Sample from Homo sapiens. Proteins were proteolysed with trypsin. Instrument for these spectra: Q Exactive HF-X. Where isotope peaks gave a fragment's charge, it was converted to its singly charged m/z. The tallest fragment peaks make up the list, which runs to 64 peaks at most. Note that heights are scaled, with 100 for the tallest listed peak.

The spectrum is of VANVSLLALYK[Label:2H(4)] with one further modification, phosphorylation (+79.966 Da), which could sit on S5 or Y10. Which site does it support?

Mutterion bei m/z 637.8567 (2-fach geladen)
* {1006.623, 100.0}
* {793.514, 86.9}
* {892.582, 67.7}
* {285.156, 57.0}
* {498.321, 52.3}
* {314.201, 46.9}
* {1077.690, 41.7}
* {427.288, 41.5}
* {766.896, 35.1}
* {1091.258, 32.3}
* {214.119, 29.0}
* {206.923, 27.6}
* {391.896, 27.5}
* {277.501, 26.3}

The site turns out to be S5: VANVS[Phospho]LLALYK[Label:2H(4)]. Ion(s) y2 at 314.201, y3 at 427.288 and y4 at 498.321: match for S5, no match for Y10.

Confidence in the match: secure, 99%
Peak labels:
- y9-98, 1006.62
- y7-98, 793.51
- y8-98, 892.58
- b3, 285.16
- y4, 498.32
- y2, 314.20
- y3, 427.29
- internal NV, 214.12